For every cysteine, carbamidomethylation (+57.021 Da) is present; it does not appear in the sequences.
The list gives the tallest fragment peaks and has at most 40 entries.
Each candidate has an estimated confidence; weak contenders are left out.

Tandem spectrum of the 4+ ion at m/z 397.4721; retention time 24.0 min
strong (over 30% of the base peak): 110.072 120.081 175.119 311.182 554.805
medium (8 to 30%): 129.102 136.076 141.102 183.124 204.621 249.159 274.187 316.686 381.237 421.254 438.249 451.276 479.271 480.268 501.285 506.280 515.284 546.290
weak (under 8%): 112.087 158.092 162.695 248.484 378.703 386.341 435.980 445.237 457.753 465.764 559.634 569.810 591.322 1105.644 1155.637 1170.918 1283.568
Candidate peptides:
1. (+26.02)-RQPAPPREAHFVR (prob. 0.85)
Modified residues: an acetaldehyde adduct on the N-terminus | Theoretical neutral mass: 1585.8590 Da | Intensity explained: 71% | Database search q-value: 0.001 | Protein match: Large ribosomal subunit protein eL21 (RPL21, P46778) | Position in protein: 130-142 | Order not shown by the fragments: R7-A9
Fragment annotation: 311.182 is b_2; 554.805 is y_9^2; 120.081 is imm F; 110.072 is imm H; 175.119 is y_1; 506.280 is y_8^2; 421.254 is y_3; 274.187 is y_2; 515.284 is b_9^2; 546.290 is y_9-NH3^2; 204.621 is b_3^2; 451.276 is a_4; 183.124 is b_1; 479.271 is b_4; 158.092 is y_1-NH3; 112.087 is imm R-NH3; 457.753 is y_7^2

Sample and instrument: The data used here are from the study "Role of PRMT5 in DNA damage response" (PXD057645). Species: Homo sapiens. Experimental condition: treatment: untreated. Protein digestion was performed with trypsin. The measurements used Orbitrap Exploris 240 as the mass spectrometer and HCD for fragmentation.